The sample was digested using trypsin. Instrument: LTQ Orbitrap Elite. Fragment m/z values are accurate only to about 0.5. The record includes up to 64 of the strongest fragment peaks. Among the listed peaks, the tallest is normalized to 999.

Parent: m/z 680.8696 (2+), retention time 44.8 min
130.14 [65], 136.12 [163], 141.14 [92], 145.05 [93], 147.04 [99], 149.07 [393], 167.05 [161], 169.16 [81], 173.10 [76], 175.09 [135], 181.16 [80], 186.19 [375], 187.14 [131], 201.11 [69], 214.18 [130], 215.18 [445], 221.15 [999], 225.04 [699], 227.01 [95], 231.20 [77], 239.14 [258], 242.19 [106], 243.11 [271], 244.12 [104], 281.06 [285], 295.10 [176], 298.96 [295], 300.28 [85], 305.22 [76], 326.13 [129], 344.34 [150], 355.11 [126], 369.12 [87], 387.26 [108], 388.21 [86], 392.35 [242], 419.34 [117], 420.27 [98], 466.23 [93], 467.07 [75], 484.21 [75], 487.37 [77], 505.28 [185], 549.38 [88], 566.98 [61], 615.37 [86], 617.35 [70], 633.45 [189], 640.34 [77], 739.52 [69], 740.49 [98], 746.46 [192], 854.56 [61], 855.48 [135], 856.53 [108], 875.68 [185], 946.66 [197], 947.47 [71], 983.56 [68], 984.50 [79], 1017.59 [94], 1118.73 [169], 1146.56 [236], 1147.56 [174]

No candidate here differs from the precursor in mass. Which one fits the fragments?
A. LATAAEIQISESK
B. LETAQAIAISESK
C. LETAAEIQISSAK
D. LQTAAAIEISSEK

C - LETAAEIQISSAK.

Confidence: 99%
Labelled peaks:
130.14  y1-NH3+
147.04  y1+
201.11  y2-NH3+
215.18  a2+
225.04  b2-H2O+
243.11  b2+
305.22  y3+
326.13  b3-H2O+
344.34  b3+
387.26  a4+
392.35  y4+
487.37  y5-H2O+
505.28  y5+
615.37  b6+
633.45  y6+
746.46  y7+
875.68  y8+
946.66  y9+
947.47  y9+ iso1
1017.59  y10+
1118.73  y11+